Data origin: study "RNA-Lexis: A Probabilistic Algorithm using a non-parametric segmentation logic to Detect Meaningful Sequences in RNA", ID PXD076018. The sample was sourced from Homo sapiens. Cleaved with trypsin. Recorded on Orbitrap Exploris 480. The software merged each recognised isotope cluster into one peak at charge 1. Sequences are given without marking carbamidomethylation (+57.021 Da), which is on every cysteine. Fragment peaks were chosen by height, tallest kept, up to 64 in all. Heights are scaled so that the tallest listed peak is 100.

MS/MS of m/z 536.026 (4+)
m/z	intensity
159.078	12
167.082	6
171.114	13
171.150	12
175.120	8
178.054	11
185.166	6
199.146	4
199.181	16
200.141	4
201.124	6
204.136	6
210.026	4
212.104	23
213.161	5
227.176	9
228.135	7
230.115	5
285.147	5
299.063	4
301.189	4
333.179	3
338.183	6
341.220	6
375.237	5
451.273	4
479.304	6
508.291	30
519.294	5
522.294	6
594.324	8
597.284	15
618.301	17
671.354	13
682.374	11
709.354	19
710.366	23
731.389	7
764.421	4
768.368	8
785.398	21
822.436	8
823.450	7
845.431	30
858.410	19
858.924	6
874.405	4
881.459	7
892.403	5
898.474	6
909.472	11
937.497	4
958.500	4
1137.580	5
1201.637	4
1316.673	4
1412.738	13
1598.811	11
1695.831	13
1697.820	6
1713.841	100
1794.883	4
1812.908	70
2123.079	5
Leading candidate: GTAVVN[Deamidated]GEFKDLSLDDFKGK [90%]
Formula: C95H149N23O33
Calculated monoisotopic mass: 2140.0688 Da
Intensity explained: 50%
Bond coverage: 13 of 19
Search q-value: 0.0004
Protein's organism: Homo sapiens
Order not shown by the fragments: G1-T2, G7-E8, F9-K10, D11-L12, F17-K18, G19-K20
Interpreted peaks: 159.078 (b2); 171.114 (int(AV)); 171.150 (int(VV-CO)); 199.146 (int(VV)); 201.124 (int(LS)); 204.136 (y2); 212.104 (b3-H2O); 230.115 (b3); 479.304 (y4); 594.324 (y5); 709.354 (y6); 822.436 (y7); 858.410 (b9-H2O); 909.472 (y8); 1137.580 (y10); 1412.738 (y12); 1598.811 (y14); 1695.831 (y15-H2O); 1713.841 (y15); 1794.883 (y16-H2O); 1812.908 (y16)